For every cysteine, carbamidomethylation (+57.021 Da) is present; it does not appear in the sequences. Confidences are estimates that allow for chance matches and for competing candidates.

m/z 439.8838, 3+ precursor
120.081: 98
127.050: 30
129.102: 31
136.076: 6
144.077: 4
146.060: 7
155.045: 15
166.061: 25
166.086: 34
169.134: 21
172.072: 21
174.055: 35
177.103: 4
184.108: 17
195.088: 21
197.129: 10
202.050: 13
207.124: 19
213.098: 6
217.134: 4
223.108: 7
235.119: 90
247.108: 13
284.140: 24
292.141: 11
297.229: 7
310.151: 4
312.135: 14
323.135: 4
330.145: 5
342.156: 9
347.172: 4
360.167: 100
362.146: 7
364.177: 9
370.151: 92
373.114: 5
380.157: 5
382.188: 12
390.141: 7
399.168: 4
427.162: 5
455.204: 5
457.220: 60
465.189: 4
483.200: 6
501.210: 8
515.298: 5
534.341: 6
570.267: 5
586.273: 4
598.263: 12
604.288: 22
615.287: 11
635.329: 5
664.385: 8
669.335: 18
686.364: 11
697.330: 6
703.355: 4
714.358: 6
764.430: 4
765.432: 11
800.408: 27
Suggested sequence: GNW[+31.9898]KPVFPHGF [probable]
Modifications: dioxidation on W3
Chemical formula: C64H84N16O15
Theoretical neutral mass: 1316.6302 Da
Bonds covered: 9 of 10
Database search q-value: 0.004
Protein match: Alanine--glyoxylate aminotransferase 2, mitochondrial (CELE_T09B4.8, O02158)
Location: 148-158
Order taken from the database: G1-N2
Peak assignments:
120.081: 98 "F immonium"
127.050: 30 "n/a"
129.102: 31 "n/a"
136.076: 6 "n/a"
144.077: 4 "a(2)"
146.060: 7 "n/a"
155.045: 15 "b(2)-NH3"
166.061: 25 "n/a"
166.086: 34 "y(1)"
169.134: 21 "internal PV-CO"
172.072: 21 "b(2)"
174.055: 35 "n/a"
177.103: 4 "n/a"
184.108: 17 "n/a"
195.088: 21 "internal HG"
197.129: 10 "internal PV"
202.050: 13 "n/a"
207.124: 19 "internal PH-CO"
213.098: 6 "n/a"
217.134: 4 "n/a"
223.108: 7 "y(2)"
235.119: 90 "internal PH"
247.108: 13 "n/a"
284.140: 24 "n/a"
292.141: 11 "internal PHG"
297.229: 7 "n/a"
310.151: 4 "n/a"
312.135: 14 "n/a"
323.135: 4 "n/a"
330.145: 5 "n/a"
342.156: 9 "y(3)-H2O"
347.172: 4 "internal W[+31.9898]K"
360.167: 100 "y(3)"
362.146: 7 "a(3)"
364.177: 9 "n/a"
370.151: 92 "n/a"
373.114: 5 "b(3)-NH3"
380.157: 5 "n/a"
382.188: 12 "internal FPH"
390.141: 7 "b(3)"
399.168: 4 "n/a"
427.162: 5 "n/a"
455.204: 5 "n/a"
457.220: 60 "y(4)"
465.189: 4 "n/a"
483.200: 6 "n/a"
501.210: 8 "b(4)-NH3"
515.298: 5 "n/a"
534.341: 6 "n/a"
570.267: 5 "n/a"
586.273: 4 "n/a"
598.263: 12 "b(5)-NH3"
604.288: 22 "y(5)"
615.287: 11 "b(5)"
635.329: 5 "internal PVFPHG"
664.385: 8 "n/a"
669.335: 18 "n/a"
686.364: 11 "a(6)"
697.330: 6 "b(6)-NH3"
703.355: 4 "y(6)"
714.358: 6 "b(6)"
764.430: 4 "n/a"
765.432: 11 "n/a"
800.408: 27 "y(7)"

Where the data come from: The sample was taken from Caenorhabditis elegans. The sample: strain: syp-4::ha(ie29); gfp::cosa-1(meIs8); genotype: HA-tagged SYP-4, GFP-tagged COSA-1; material: meiotic nuclei from germline; time: young adult (48 hours after L1); medium: peptone-enriched nematode growth medium with E. coli OP50; treatment: bait: anti-HA antibody (SYP-4::HA); extract: anti-HA immunoprecipitation, in-gel digestion. Cleaved with chymotrypsin.